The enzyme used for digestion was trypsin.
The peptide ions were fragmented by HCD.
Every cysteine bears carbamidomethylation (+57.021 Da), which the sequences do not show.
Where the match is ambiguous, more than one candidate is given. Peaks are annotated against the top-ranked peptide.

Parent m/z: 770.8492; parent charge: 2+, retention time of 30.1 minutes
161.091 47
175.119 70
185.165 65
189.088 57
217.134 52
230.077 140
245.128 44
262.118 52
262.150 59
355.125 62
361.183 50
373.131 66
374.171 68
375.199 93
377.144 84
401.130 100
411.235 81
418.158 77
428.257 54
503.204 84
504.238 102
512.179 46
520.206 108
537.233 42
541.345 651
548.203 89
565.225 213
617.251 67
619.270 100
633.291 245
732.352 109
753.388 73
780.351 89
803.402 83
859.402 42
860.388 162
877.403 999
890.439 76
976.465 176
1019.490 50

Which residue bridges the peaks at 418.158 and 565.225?
The observed gap, 147.067, agrees with the residue mass of phenylalanine (F), 147.068.

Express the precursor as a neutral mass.
(m/z − 1.00728) × 2 = 1539.684 Da.

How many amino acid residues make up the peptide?
Its length is 13 residues.

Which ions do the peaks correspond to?
375.199: y3
504.238: y4
633.291: y5
780.351: y6
877.403: y7
976.465: y8
189.088: b2
418.158: b4
565.225: b5
859.402: y7-H2O
860.388: y7-NH3
401.130: b4-NH3
548.203: b5-NH3
161.091: a2
537.233: a5
217.134: internal PF-CO
230.077: internal DN
245.128: internal PF
262.118: internal NF
374.171: internal PFE
377.144: internal DNF
520.206: internal FEEN

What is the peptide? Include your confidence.
1. STDNFVPFEENNK [99%]

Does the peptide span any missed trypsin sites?
No missed cleavages.